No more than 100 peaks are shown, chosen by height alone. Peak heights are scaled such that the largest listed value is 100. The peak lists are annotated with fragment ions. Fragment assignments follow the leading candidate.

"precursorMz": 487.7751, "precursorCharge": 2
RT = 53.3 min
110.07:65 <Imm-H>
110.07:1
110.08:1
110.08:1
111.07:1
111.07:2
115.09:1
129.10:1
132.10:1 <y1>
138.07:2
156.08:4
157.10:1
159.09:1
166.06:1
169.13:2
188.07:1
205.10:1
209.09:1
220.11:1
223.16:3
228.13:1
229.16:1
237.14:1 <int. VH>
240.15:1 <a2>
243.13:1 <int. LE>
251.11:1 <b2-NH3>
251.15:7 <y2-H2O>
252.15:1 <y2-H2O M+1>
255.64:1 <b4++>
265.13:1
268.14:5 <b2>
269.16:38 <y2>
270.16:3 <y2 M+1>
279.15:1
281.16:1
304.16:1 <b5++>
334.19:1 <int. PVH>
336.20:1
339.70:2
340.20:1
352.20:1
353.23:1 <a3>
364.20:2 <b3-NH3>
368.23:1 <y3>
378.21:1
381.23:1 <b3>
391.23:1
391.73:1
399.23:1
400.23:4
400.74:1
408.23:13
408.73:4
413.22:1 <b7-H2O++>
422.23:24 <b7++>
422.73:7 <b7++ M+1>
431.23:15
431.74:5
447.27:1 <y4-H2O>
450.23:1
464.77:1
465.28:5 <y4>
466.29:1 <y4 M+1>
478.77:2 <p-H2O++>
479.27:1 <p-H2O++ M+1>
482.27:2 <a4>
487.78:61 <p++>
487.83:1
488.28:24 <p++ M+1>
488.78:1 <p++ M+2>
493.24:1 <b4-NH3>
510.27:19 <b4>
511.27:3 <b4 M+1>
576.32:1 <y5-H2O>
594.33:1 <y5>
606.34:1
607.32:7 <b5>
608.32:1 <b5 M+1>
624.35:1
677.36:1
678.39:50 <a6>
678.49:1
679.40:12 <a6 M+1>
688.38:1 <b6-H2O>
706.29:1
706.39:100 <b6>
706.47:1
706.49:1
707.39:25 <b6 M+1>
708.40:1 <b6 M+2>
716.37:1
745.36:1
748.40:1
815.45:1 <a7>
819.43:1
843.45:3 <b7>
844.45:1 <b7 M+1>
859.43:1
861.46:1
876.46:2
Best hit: [Gln->pyro-Glu]-QRLEPVHL
Match probability: 0.99
Modified residues: cyclisation to pyroglutamate on the N-terminus; Elemental formula: C44H71N13O12; Mass error: +1.2 ppm; Intensity explained: 86%; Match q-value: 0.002; Organism: Homo sapiens; Precursor neutral mass: 973.536 Da

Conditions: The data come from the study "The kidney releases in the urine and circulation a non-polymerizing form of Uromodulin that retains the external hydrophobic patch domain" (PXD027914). The sample originates from Homo sapiens. The study asks whether a non-polymerizing form of uromodulin that keeps the external hydrophobic patch (THP+EHP) exists in urine and serum. Uromodulin was immunoprecipitated from human urine (after removing polymerizing THP) or from serum and digested with trypsin or chymotrypsin to map its C terminus by LC-MS/MS with different fragmentation modes. Recorded for this sample: method: Orbitrap Fusion Lumos, chymotrypsin digest, EThcD. Cleavage enzyme: chymotrypsin. How were the ions fragmented? By HCD.